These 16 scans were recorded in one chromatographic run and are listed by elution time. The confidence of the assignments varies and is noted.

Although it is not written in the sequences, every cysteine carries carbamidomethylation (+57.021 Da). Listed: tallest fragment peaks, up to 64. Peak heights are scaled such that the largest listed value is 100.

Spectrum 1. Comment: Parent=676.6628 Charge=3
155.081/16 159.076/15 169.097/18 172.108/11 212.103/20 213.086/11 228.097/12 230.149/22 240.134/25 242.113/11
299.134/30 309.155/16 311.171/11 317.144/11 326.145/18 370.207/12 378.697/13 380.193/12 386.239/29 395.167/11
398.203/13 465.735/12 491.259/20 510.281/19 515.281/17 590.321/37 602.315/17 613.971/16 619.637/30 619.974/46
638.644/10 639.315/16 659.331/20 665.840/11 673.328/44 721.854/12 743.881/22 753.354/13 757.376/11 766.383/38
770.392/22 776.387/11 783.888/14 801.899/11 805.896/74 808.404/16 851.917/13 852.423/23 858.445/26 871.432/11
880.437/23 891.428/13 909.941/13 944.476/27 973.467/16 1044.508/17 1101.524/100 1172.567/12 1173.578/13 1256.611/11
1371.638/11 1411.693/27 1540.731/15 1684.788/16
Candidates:
1) GAGTGAGGVASTFNNISM[Oxidation]MLR | doubtful
2) GAGTGAGGVASTFNNISMM[Oxidation]LR | doubtful
The doubt is over which residue is modified.
Neutral mass: 2026.967 Da
Fragment matches under the best match: 766.383: y6, 880.437: y7, 1684.788: y16, 871.432: y17^2, 326.145: b5-H2O

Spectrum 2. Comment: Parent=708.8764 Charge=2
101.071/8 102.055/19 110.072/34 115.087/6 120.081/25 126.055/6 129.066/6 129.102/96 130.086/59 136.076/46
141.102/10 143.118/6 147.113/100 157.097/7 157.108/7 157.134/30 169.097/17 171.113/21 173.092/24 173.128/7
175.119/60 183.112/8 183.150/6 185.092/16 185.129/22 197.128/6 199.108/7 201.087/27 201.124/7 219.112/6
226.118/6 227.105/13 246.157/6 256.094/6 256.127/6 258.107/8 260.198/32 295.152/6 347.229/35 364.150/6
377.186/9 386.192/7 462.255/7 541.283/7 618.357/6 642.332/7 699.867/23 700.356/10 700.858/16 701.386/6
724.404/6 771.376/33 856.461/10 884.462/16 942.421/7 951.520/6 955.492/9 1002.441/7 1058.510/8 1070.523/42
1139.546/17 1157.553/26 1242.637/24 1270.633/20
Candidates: unknown
Neutral mass: 1415.738 Da

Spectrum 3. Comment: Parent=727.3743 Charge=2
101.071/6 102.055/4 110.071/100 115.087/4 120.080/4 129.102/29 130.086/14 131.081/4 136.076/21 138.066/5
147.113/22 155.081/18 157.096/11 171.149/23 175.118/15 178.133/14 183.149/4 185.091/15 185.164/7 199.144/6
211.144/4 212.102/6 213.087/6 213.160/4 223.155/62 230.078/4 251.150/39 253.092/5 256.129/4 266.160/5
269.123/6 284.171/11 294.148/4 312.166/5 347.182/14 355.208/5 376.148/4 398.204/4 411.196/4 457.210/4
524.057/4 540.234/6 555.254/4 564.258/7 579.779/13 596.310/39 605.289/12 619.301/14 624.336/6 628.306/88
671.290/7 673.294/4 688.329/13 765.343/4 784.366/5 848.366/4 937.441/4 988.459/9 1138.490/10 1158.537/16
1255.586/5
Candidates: unassigned
Neutral mass: 1452.734 Da

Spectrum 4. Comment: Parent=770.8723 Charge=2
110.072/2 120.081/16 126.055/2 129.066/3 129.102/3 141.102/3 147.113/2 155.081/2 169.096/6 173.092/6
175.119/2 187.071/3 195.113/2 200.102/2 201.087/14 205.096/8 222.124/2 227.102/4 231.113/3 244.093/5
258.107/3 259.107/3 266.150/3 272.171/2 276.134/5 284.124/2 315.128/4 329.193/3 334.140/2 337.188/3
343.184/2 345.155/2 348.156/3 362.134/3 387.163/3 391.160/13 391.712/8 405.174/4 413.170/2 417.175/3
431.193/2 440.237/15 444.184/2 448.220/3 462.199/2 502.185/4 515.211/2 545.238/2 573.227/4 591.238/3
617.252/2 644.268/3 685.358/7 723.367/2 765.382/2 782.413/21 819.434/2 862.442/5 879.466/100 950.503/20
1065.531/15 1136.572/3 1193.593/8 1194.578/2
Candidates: unassigned
Neutral mass: 1539.730 Da

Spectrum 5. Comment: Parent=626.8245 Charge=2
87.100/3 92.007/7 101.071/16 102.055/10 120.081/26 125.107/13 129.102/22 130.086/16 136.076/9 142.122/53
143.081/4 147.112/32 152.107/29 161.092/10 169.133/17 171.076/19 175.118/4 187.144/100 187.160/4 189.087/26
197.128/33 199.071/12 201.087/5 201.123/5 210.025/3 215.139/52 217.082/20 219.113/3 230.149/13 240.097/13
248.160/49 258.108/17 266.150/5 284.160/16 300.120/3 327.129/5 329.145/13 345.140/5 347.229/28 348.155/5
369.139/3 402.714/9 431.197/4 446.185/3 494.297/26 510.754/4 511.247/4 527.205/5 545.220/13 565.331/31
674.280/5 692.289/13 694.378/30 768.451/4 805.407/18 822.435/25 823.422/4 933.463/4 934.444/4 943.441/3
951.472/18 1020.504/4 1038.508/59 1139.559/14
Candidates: no peptide assigned
Neutral mass: 1251.634 Da

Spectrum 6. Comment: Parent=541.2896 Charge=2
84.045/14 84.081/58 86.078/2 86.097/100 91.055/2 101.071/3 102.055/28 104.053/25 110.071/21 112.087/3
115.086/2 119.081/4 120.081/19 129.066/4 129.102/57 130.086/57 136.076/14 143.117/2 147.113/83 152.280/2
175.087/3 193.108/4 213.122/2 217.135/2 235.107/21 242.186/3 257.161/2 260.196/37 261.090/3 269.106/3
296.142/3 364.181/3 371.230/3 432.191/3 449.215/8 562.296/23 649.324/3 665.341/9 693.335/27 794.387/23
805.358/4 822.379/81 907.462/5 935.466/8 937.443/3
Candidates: unassigned
Neutral mass: 1080.565 Da

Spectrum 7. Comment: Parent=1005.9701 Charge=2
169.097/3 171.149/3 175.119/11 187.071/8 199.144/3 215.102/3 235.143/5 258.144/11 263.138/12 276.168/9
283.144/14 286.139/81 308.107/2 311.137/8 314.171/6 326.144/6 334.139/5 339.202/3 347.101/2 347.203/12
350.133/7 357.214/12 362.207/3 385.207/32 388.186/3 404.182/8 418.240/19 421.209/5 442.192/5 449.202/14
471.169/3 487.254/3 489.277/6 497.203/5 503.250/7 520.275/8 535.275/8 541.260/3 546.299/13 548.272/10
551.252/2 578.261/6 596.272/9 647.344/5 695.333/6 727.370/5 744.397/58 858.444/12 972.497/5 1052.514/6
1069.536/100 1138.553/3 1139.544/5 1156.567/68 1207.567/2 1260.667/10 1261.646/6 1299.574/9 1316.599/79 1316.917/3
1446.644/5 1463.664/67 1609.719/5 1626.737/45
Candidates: unidentified
Neutral mass: 2009.926 Da

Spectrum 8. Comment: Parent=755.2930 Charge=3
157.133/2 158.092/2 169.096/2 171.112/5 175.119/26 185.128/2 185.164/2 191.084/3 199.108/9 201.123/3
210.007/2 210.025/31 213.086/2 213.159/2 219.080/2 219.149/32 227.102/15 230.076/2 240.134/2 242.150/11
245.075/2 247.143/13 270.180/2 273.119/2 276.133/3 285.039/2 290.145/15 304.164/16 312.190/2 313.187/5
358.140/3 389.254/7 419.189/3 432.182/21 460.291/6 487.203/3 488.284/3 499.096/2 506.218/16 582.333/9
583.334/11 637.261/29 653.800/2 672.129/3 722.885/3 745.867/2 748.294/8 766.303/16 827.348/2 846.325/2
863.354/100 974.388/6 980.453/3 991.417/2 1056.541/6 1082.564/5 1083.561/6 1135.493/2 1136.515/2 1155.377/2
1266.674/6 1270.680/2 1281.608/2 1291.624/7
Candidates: no confident match
Neutral mass: 2262.857 Da

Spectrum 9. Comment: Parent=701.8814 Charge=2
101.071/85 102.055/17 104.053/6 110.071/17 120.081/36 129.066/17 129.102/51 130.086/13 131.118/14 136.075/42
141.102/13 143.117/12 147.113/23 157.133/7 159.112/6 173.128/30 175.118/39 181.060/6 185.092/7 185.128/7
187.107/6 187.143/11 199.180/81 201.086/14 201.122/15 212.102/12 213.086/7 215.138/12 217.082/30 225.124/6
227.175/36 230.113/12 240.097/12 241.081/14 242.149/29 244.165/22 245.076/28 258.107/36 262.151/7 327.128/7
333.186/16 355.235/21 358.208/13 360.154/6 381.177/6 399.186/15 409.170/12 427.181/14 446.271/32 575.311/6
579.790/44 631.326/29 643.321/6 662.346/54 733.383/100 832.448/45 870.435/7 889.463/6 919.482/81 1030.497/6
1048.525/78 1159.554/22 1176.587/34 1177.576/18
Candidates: no peptide assigned
Neutral mass: 1401.748 Da

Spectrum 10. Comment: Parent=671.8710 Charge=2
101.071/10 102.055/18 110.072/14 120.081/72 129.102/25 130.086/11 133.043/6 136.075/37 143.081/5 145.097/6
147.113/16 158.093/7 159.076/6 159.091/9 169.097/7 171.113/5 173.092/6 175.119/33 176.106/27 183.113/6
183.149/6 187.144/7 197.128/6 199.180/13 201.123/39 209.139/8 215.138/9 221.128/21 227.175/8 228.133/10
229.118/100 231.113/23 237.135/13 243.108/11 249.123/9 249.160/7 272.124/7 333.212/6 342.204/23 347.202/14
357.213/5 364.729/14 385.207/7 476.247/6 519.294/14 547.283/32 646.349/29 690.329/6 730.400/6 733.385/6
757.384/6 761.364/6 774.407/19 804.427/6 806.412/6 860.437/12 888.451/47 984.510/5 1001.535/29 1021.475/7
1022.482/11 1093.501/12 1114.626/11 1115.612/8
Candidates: no reliable match
Neutral mass: 1341.727 Da

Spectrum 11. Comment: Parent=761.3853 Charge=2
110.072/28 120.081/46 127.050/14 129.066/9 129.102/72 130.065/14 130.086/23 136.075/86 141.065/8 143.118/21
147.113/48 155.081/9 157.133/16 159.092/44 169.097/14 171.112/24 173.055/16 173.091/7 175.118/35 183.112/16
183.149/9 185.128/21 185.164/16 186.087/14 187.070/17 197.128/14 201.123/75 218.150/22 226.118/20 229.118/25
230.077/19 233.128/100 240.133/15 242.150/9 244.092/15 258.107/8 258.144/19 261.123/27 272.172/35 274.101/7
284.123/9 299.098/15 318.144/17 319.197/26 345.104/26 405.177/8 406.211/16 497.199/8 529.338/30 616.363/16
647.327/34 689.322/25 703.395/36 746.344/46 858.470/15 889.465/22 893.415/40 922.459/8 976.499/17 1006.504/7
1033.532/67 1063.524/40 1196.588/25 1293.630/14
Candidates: unknown
Neutral mass: 1520.756 Da

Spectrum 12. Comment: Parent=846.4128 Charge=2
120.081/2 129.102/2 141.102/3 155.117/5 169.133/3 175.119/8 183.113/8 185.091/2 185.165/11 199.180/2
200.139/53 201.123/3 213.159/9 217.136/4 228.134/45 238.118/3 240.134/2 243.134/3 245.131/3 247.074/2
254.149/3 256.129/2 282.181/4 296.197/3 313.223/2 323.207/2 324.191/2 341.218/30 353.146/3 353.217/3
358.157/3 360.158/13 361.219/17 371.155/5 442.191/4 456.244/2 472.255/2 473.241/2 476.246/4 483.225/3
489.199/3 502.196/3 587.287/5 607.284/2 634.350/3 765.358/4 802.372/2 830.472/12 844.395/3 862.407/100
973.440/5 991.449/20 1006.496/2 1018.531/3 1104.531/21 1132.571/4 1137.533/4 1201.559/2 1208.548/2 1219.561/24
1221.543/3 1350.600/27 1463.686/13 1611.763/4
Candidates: none found
Neutral mass: 1690.811 Da
Seems to contain ions of: NILMDLEPGTMDSVR (2+), giving 175.119: y1, 228.134: b2, 341.218: b3, 361.219: y3, 472.255: b4, 476.246: y4, 587.287: b5, 607.284: y5, 765.358: y7, 862.407: y8, 991.449: y9, 1104.531: y10, 1219.561: y11, 1350.600: y12, 1463.686: y13

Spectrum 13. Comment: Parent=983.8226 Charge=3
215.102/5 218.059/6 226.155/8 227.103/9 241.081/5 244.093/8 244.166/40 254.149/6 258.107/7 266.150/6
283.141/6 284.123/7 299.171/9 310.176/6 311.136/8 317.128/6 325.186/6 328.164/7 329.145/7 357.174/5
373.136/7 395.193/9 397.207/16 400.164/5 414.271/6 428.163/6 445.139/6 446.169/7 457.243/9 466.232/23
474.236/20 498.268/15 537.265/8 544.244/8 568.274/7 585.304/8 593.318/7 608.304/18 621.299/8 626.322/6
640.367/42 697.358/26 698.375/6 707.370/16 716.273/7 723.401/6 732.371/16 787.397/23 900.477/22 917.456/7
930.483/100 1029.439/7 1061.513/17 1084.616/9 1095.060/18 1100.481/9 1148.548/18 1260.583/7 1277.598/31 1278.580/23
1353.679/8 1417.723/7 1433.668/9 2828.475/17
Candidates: none found
Neutral mass: 2948.446 Da

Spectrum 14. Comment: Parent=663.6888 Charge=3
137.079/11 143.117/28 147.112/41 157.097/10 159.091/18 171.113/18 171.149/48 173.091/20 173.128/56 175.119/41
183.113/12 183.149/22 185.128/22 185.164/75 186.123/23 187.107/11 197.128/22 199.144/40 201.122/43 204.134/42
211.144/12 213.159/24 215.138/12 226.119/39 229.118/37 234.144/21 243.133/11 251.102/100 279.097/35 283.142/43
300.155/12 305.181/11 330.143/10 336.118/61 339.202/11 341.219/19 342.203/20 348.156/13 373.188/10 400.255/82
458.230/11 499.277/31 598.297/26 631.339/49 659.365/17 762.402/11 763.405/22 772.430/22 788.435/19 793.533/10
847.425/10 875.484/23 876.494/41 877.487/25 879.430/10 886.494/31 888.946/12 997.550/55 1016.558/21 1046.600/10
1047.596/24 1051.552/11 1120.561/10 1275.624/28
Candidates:
1) VVIADPSYFPQLCVPVGK | fairly confident
Error: +0.2 ppm
Bonds covered: 6 of 17
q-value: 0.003
Neutral mass: 1988.045 Da
Fragment matches: 147.112: y1, 204.134: y2, 400.255: y4, 772.430: y7, 997.550: y9, 499.277: y9^2, 199.144: b2, 186.123: y2-H2O, 187.107: y2-NH3, 171.149: a2, 300.155: int(IAD), 330.143: int(PSY-H2O), 339.202: int(PQL), 348.156: int(PSY), 373.188: int(FPQ), 598.297: int(PQLCV)

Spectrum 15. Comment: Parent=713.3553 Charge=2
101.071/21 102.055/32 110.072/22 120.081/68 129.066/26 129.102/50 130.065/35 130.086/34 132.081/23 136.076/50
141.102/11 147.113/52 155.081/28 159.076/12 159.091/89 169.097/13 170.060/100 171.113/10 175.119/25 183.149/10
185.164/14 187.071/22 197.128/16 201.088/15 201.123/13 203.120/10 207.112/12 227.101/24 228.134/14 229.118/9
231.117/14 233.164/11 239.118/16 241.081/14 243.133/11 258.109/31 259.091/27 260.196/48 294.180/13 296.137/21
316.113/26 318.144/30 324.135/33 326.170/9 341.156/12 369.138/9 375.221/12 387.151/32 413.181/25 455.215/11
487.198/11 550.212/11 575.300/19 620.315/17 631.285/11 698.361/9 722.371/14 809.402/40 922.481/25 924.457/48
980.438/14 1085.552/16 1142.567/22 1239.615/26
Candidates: none found
Neutral mass: 1424.696 Da

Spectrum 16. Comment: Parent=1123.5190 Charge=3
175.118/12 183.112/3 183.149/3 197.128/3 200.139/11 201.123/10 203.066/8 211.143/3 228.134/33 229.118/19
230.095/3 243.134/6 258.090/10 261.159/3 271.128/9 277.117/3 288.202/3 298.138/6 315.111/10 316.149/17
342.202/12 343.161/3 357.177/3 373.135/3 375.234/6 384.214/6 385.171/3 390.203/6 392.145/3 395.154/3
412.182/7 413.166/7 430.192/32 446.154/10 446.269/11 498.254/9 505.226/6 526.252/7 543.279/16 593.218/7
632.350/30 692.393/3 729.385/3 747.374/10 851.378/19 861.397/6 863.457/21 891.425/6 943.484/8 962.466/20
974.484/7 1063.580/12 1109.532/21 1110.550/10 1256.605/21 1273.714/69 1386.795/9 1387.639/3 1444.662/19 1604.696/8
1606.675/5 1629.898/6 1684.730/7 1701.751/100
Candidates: no confident match
Neutral mass: 3367.535 Da
Seems to contain ions of: SDINLPCGM[Oxidation]FFAQDWASLR (2+), giving 175.118: y1, 203.066: b2, 288.202: y2, 316.149: b3, 375.234: y3, 430.192: b4, 446.269: y4, 543.279: b5, 632.350: y5, 747.374: y6, 1387.639: y11, 1444.662: y12, 1604.696: y13, 1701.751: y14

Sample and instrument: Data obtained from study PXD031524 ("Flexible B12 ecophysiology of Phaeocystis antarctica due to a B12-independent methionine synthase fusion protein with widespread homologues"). Sample: Phaeocystis antarctica. The study examines how the Antarctic haptophyte Phaeocystis antarctica responds to a matrix of iron and vitamin B12 conditions, testing whether it requires B12. Cultures were analysed by label-free shotgun proteomics with proteogenomics, which detected a B12-independent methionine synthase fusion protein (MetE-fusion). Cleaved with trypsin. Instrument of acquisition: Q Exactive.